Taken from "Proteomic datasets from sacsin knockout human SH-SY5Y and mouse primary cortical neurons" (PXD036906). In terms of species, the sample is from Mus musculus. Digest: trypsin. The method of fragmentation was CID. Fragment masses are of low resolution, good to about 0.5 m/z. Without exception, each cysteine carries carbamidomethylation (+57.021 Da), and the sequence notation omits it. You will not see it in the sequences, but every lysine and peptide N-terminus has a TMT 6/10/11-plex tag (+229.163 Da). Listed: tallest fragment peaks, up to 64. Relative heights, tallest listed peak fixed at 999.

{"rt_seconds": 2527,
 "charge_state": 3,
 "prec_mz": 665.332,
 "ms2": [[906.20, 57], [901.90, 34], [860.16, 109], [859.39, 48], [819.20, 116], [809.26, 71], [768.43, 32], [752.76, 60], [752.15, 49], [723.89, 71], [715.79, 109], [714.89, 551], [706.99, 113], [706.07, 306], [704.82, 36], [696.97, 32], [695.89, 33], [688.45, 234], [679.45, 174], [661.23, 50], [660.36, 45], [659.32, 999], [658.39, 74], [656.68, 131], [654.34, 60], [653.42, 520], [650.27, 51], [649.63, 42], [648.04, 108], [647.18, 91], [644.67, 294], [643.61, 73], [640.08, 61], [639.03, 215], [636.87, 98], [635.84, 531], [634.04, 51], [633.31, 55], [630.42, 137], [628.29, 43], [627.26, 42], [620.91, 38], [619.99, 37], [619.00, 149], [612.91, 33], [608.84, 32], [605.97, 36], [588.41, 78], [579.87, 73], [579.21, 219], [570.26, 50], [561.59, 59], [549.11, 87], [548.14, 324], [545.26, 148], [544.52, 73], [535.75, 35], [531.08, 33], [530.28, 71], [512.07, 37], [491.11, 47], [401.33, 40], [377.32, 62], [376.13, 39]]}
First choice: SACLPDNTSLSAGNTTR
ID confidence: high
Modifications: only the fixed ones
Chemical formula: C77[13C]4H137N24[15N]O31S
Backbone bonds with an ion: 7 of 16
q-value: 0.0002
Protein: Basic immunoglobulin-like variable motif-containing protein (Bivm, Q8CBX9)
Precursor neutral mass: 1992.974 Da
Residues whose order the peaks leave open: S1-L4, P5-T8, A12-G13, N14-T15, T16-R17
Assigned peaks: 491.11 y(4); 548.14 y(5) or b(3); 579.21 b(9)-H2O(2+); 619.00 y(6) or y(12)(2+); 635.84 b(10)-H2O(2+); 644.67 b(10)(2+); 659.32 p-H2O(3+); 661.23 b(4); 688.45 b(11)(2+); 706.07 y(7); 706.99 y(7) 13C; 714.89 b(12)-H2O(2+) or y(14)-H2O(2+); 819.20 y(8); 860.16 b(15)(2+); 906.20 y(9)